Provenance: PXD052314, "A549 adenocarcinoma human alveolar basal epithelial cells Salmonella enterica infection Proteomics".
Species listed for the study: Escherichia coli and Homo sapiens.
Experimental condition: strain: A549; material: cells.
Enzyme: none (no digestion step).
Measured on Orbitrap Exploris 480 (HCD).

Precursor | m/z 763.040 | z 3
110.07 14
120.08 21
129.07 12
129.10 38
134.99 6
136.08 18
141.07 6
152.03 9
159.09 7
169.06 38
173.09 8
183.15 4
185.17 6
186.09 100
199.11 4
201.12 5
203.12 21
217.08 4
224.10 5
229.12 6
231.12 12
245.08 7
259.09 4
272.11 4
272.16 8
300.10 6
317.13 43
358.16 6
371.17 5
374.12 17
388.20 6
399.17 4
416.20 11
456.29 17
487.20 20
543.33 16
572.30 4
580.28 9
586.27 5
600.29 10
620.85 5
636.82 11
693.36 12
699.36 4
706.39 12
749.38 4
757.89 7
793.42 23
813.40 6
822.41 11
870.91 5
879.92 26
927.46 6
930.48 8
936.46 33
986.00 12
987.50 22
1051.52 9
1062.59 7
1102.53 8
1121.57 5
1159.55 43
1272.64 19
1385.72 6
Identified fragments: 110.07 [immonium H], 136.08 [immonium Y], 169.06 [b2-NH3], 186.09 [b2], 201.12 [int. ID-CO], 203.12 [int. MV-CO], 217.08 [int. DE-CO], 229.12 [int. ID], 231.12 [int. MV], 245.08 [int. DE], 259.09 [int. EE], 300.10 [b3-NH3], 317.13 [b3], 358.16 [int. IDE], 374.12 [int. DEE], 388.20 [a4], 399.17 [b4-NH3], 416.20 [b4], 456.29 [y4], 487.20 [int. IDEE], 543.33 [y5], 580.28 [y11²⁺], 636.82 [y12²⁺], 693.36 [y13²⁺], 706.39 [y6], 757.89 [y14²⁺], 793.42 [y7], 813.40 [y15-H2O²⁺], 822.41 [y15²⁺], 870.91 [y16-H2O²⁺], 879.92 [y16²⁺], 927.46 [y17-H2O²⁺], 930.48 [y8], 936.46 [y17²⁺], 986.00 [y18²⁺], 987.50 [y9], 1051.52 [y19²⁺], 1102.53 [y10], 1159.55 [y11], 1272.64 [y12], 1385.72 [y13]
Candidate: GQMVIDEELLGDGHSYSPRAI [99%]
Chemical formula: C98H155N27O34S; Explained intensity: 78%; Protein match: Proteasome subunit beta type-4 (PSMB4, P28070); Observed mass: 2286.098 Da